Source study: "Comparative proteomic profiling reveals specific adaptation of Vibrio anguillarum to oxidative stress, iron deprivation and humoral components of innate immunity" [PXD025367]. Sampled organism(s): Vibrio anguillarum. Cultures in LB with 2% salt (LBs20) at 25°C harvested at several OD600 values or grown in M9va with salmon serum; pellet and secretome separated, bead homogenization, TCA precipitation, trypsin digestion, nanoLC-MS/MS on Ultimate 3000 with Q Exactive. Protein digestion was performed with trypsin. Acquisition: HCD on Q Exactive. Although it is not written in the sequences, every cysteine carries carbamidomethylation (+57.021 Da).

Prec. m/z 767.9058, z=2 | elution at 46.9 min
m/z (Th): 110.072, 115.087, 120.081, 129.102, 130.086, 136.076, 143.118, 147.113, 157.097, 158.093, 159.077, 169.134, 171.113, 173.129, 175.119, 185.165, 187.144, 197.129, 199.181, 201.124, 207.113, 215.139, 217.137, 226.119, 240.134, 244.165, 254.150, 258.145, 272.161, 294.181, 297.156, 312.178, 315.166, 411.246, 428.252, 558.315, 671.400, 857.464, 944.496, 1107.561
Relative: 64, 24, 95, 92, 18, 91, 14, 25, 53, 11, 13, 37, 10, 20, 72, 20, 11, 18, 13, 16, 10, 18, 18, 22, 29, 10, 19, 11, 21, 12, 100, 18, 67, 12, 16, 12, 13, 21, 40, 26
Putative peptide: (carb)-LTGLYSGELFVHR (highly likely, 90%)
Modified residues: carbamylation on the N-terminus; Chemical formula: C70H107N19O20; Intensity explained: 76%; Bonds covered: 11 of 12; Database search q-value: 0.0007; Measured neutral mass: 1533.797 Da; Order not shown by the fragments: G7-E8
Fragment assignments:
110.07,imm H
120.08,imm F
129.10,a(1)
136.08,imm Y
143.12,int(GL-CO)
157.10,b(1)
158.09,y(1)-NH3
159.08,int(TG)
171.11,int(GL)
175.12,y(1)
240.13,b(2)-H2O
254.15,int(TGL-H2O)
258.15,b(2)
272.16,int(TGL)
297.16,b(3)-H2O
312.18,y(2)
315.17,b(3)
411.25,y(3)
428.25,b(4)
558.32,y(4)
671.40,y(5)
857.46,y(7)
944.50,y(8)
1107.56,y(9)